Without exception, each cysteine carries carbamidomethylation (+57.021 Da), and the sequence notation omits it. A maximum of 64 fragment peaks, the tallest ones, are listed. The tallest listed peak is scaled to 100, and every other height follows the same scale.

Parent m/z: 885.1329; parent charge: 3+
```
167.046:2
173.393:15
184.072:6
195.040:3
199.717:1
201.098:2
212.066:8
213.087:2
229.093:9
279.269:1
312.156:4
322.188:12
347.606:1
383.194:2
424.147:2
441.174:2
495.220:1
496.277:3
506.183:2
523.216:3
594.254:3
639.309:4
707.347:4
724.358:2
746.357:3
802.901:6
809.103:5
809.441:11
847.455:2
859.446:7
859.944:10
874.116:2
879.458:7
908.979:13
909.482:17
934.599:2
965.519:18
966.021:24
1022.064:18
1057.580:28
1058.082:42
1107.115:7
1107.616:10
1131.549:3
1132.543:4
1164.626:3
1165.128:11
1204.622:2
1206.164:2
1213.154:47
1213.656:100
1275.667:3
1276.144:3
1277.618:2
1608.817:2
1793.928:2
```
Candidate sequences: {"NNPDVALIVLLVDERPEEVTDFR": "99%"}
Modified residues: none | Calculated mass: 2652.3759 Da | Bonds covered: 12 of 22 | Source protein: Transcription termination factor Rho (rho, A0A0D8FWA6) | Location: 368-390 | Organism: Ferrimicrobium acidiphilum | Order taken from the database: V12-D13, E14-D21, F22-R23
Explained peaks:
| m/z | ion |
|---|---|
| 322.19 | y2 |
| 1277.62 | y10 |
| 639.31 | y10^2 |
| 746.36 | y12^2 |
| 802.90 | y13^2 |
| 859.45 | y14^2 |
| 908.98 | y15^2 |
| 965.52 | y16^2 |
| 1022.06 | y17^2 |
| 1057.58 | y18^2 |
| 1107.12 | y19^2 |
| 1164.63 | y20^2 |
| 1213.15 | y21^2 |
| 809.10 | y21^3 |
| 229.09 | b2 |
| 441.17 | b4 |
| 724.36 | b7 |
| 1131.55 | y9-17 |
| 212.07 | b2-17 |
| 424.15 | b4-17 |
| 523.22 | b5-17 |
| 594.25 | b6-17 |
| 201.10 | a2 |
| 879.46 | p-17^3 |
| 213.09 | internal-PD |
| 312.16 | internal-PDV |
| 383.19 | internal-PDVA |
| 496.28 | internal-PDVAL |
| 809.44 | y21^3 13C |
| 859.94 | y14^2 13C |
| 909.48 | y15^2 13C |
| 966.02 | y16^2 13C |
| 1058.08 | y18^2 13C |
| 1107.62 | y19^2 13C |
| 1132.54 | y9-17 13C |
| 1213.66 | y21^2 13C |

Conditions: Material from Ferrimicrobium acidiphilum DSM 19497 was analysed. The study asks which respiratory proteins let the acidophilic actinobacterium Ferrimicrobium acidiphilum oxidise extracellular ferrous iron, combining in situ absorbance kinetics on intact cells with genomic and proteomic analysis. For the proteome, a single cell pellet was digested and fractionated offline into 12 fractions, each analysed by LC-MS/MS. Experimental condition: run type: fraction series; strain: DSM 19497; material: cells; fraction: basic reverse phase fraction 10. Proteins were cut into peptides with trypsin. Peptides were fragmented with HCD and the spectra were recorded on Orbitrap Fusion.